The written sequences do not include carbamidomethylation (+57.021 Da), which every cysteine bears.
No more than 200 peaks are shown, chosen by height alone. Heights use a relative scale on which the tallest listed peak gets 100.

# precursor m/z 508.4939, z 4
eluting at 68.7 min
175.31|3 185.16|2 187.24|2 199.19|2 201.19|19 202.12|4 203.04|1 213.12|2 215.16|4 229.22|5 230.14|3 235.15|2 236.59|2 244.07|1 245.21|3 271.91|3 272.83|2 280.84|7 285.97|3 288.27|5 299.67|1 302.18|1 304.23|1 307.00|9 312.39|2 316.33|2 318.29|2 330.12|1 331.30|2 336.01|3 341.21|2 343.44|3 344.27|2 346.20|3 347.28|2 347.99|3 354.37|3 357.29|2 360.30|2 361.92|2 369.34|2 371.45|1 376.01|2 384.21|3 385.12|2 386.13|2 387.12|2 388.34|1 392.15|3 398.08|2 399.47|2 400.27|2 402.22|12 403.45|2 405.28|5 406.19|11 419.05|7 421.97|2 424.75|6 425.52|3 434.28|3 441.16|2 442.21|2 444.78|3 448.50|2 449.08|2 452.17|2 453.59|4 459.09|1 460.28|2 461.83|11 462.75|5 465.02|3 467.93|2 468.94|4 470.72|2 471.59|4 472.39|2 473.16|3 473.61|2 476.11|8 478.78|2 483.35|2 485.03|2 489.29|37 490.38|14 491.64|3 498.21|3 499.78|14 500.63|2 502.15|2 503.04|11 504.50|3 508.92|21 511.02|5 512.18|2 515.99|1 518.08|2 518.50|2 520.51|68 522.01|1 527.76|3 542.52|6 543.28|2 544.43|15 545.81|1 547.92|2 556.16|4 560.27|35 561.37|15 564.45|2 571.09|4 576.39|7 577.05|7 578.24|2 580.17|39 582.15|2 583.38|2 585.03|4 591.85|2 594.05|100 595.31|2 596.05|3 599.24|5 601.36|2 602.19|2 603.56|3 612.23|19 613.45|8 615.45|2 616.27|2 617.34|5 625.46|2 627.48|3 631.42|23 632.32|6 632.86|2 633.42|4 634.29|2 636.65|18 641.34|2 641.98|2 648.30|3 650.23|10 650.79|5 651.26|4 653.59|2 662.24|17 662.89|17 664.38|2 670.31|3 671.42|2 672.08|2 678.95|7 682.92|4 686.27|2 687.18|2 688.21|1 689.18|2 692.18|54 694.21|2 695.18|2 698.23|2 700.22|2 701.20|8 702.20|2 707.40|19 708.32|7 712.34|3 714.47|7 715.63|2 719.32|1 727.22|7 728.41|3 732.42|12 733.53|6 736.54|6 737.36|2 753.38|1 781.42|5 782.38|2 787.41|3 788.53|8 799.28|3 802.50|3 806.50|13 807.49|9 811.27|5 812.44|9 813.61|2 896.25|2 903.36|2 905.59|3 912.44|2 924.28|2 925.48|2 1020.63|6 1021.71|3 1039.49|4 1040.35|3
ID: DDDRN[+0.9840]GHIDFITAASNLR, 85%
Mods: deamidation on N5
Elemental formula: C84H131N27O32
Intensity explained: 34%
Protein's organism: Mus musculus
Neutral mass: 2029.946 Da
Residues the ladder does not order: D1-R4, N5-H7, I8-D9, L17-R18
Fragment ions: 288.27 is y2+, 402.22 is y3+, 406.19 is b7++, 489.29 is y4+, 490.38 is y4+ 13C, 502.15 is b4+, 520.51 is b9++, 560.27 is y5+, 561.37 is y5+ 13C, 594.05 is b10++, 631.42 is y6+, 632.32 is y6+ 13C, 650.23 is b11++, 701.20 is b12++, 732.42 is y7+, 733.53 is y7+ 13C, 806.50 is b15-H2O++, 811.27 is b7+, 1039.49 is b9+, 1040.35 is b9+ 13C

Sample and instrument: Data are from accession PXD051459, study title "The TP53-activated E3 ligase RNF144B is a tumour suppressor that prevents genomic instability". Organism: Mus musculus. Recorded for this sample: material: oncogene-expressing (E1A, HRas G12V) mouse embryonic fibroblasts; genotype: Rnf144b knockdown (shRNA); medium: DMEM with 10% FBS. Digestion of the proteins employed trypsin. Instrument: Orbitrap Eclipse, HCD. The fragment scans are low resolution (about ±0.5 m/z).